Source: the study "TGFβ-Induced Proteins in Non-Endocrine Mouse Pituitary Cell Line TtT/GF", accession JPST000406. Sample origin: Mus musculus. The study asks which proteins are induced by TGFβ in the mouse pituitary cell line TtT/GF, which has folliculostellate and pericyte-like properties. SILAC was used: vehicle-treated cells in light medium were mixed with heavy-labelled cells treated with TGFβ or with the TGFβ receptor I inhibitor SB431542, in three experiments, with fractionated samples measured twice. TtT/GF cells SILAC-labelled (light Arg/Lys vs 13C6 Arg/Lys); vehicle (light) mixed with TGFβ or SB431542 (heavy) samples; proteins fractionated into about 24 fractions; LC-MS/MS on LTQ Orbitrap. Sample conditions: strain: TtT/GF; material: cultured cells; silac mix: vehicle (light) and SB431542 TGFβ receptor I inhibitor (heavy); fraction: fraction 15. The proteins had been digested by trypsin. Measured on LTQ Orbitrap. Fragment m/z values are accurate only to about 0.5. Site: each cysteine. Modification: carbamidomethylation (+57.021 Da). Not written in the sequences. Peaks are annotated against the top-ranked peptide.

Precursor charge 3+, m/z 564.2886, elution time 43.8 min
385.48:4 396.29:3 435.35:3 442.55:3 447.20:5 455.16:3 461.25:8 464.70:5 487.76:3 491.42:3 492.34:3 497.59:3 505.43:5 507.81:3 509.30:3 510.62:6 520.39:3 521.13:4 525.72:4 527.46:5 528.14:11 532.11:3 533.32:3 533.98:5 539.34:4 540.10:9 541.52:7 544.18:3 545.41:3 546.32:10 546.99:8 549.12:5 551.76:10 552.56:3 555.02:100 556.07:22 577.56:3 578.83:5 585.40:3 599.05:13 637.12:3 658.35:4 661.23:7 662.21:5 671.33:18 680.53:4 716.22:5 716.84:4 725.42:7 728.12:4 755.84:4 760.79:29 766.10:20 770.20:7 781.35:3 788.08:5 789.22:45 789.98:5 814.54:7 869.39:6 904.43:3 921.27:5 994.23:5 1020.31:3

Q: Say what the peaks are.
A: {"671.33": "y5", "770.20": "y6 +V", "869.39": "y7 +V", "760.79": "y13 2+", "789.22": "y14 2+ +G", "921.27": "b9", "461.25": "b9 2+", "1020.31": "b10 +V"}

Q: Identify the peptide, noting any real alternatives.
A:
1) LGAQAHPFVVDCSQR[+6.0201], probability 99%

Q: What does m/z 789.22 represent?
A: m/z 789.22 is due to y14 2+, that is, the last 14 residues (GAQAHPFVVDCSQR), charge 2+.